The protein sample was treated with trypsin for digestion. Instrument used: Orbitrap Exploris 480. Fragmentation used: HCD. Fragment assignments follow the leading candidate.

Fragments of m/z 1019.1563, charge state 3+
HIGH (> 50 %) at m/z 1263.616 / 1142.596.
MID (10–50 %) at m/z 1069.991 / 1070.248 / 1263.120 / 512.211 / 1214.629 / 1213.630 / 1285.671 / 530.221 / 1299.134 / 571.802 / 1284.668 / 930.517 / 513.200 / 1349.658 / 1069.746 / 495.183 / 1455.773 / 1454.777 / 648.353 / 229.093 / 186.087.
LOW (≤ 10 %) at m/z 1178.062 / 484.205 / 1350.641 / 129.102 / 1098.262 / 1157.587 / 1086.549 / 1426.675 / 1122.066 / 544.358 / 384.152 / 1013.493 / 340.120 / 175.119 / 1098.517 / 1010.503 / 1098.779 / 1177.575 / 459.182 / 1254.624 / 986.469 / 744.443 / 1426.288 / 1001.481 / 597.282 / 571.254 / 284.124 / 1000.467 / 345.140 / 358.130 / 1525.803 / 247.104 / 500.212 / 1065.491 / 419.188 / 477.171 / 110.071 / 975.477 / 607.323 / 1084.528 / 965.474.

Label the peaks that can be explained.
[(175.119, "y1"), (544.358, "y5"), (744.443, "y7"), (930.517, "y8"), (1142.596, "y10"), (571.802, "y10++"), (1213.630, "y11"), (607.323, "y11++"), (1284.668, "y12"), (1454.777, "y14"), (1525.803, "y15"), (965.474, "y19++"), (1086.549, "y21++"), (1122.066, "y22++"), (1157.587, "y23++"), (1263.616, "y25++"), (1299.134, "y26++"), (1349.658, "y27++"), (358.130, "b4"), (459.182, "b5"), (530.221, "b6"), (1254.624, "y25-H2O++"), (340.120, "b4-H2O"), (512.211, "b6-H2O"), (513.200, "b6-NH3"), (1013.493, "precursor-NH3+++"), (186.087, "int GQ"), (284.124, "int APD"), (484.205, "int PDAAE"), (1214.629, "y11 13C"), (1285.671, "y12 13C"), (1455.773, "y14 13C")]

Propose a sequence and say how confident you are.
- GDGQTAPDAAELTGN[Deamidated]MAGLAAPDWAEGLKAR (0.90)

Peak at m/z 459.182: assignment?
The peak at m/z 459.182 comes from b5, that is, the first 5 residues (GDGQT), charge 1+.

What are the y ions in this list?
y1, y5, y7, y8, y10, y11, y12, y14, y15, y19, y21, y22, y23, y25, y26 and y27.

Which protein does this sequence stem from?
Thiol:disulfide interchange protein-like protein (Amuc_0343, B2UMX6), residues 173 to 203.

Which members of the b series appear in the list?
b4, b5 and b6.